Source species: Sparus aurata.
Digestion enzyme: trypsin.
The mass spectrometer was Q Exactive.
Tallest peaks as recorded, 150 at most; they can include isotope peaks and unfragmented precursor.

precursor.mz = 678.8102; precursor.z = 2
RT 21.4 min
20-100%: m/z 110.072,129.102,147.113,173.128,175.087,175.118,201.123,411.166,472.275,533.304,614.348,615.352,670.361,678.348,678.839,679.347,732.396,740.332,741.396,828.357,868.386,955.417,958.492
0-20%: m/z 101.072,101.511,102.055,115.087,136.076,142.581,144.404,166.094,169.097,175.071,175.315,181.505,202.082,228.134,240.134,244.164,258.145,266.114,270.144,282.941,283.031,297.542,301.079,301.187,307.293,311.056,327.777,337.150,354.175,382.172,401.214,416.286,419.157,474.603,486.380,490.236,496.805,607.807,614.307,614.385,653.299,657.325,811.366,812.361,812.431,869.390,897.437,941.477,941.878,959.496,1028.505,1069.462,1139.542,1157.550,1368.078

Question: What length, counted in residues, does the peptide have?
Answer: It contains 14 residues.

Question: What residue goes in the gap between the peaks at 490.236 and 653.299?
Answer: Delta = 163.063; match: tyrosine (Y) (residue mass 163.063).

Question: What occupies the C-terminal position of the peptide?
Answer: Residue: arginine (R).

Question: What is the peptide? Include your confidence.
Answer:
* SSLNSGASYSGNGR: 99%

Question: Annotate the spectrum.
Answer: 175.118 = y1; 490.236 = y5; 653.299 = y6; 740.332 = y7; 811.366 = y8; 868.386 = y9; 955.417 = y10; 1069.462 = y11; 175.071 = b2; 270.144 = b3-H2O; 136.076 = Y immonium; 869.390 = y9 isotope
Another precursor seems to contribute: TVESEAAHGTVTR/2 at m/z 679.34, with 201.123 = b2; 533.304 = y5; 670.361 = y6; 741.396 = y7; 812.431 = y8; 941.477 = y9; 1028.505 = y10; 1157.550 = y11